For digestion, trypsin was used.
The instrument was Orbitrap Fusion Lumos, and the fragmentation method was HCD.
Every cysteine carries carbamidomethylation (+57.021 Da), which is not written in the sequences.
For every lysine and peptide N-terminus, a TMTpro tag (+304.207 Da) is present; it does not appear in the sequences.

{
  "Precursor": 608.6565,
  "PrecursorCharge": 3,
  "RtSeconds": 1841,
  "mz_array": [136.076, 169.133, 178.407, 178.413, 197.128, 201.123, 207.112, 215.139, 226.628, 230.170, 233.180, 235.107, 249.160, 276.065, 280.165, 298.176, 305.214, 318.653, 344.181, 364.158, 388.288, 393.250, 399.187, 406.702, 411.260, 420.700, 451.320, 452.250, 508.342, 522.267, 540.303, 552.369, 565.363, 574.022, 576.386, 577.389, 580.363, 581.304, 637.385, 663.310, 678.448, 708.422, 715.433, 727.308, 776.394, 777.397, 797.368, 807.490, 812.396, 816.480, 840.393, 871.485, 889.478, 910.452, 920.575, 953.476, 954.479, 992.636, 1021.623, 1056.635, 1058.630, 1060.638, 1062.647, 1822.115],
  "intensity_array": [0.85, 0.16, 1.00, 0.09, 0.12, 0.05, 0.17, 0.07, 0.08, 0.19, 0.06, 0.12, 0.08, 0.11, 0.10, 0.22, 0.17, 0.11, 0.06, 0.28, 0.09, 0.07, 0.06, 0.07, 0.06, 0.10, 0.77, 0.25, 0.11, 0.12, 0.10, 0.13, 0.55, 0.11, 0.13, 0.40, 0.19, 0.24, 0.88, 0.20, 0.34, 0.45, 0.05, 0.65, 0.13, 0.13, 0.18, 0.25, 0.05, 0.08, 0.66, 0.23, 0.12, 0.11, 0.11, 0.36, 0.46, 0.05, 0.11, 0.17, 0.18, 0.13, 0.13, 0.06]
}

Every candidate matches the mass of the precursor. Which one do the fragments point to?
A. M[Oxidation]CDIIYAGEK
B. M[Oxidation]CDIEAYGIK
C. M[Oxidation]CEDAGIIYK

Answer: A
Looking at matched b and y ions, we get 9 for A, 4 for B and 2 for C.

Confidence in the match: confident, 99%
Identified fragments: 451.320 -> y1, 580.363 -> y2, 637.385 -> y3, 708.422 -> y4, 871.485 -> y5, 452.250 -> b1, 727.308 -> b3, 840.393 -> b4, 953.476 -> b5, 663.310 -> b3-CH4SO, 776.394 -> b4-CH4SO, 889.478 -> b5-CH4SO, 812.396 -> a4, 136.076 -> Y immonium, 305.214 -> cleaved tag